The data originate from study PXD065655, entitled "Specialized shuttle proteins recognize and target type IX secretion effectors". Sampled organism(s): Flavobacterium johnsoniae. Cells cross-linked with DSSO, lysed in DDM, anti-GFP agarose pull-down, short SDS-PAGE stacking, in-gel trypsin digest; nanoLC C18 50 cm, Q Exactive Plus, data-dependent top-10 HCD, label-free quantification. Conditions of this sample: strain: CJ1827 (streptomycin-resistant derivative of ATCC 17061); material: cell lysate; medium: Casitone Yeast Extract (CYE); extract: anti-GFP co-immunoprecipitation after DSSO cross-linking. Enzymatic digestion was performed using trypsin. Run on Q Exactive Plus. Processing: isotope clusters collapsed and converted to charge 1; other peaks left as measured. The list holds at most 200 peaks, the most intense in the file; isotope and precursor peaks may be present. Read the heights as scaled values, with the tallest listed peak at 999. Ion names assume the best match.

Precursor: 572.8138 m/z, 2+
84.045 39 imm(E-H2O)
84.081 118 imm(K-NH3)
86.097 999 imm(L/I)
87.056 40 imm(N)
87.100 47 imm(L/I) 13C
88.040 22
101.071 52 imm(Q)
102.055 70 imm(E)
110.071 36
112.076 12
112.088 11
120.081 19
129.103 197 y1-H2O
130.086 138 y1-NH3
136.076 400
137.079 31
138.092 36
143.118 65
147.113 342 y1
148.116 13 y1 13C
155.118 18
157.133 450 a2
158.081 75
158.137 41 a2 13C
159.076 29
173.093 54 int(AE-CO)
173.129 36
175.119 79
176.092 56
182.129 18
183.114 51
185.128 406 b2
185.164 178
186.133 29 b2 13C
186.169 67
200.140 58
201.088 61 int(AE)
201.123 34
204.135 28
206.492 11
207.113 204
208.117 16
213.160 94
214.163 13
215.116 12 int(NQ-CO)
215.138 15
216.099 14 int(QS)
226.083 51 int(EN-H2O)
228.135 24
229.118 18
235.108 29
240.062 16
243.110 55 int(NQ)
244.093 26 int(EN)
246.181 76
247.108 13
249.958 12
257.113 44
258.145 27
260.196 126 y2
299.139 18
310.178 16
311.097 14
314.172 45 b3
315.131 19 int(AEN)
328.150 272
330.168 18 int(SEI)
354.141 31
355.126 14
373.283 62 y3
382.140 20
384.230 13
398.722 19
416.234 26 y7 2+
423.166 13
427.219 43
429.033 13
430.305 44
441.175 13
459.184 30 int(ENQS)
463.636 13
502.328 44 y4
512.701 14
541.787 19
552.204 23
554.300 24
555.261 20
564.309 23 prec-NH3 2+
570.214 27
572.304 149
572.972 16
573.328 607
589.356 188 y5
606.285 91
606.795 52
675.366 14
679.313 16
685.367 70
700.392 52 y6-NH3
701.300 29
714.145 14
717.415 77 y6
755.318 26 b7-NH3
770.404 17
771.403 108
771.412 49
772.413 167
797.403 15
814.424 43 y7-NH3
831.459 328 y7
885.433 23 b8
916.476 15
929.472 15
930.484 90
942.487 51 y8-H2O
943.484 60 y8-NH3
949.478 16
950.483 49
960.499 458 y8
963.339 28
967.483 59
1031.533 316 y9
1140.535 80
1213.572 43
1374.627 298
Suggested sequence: LAENQSEIIK
Confidence: very high
PTMs: none; Formula: C49H85N13O18; Mass error: -0.4 ppm; Explained intensity: 53%; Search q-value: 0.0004; Taxon: Flavobacterium johnsoniae; Neutral mass: 1143.613 Da; Order taken from the database: none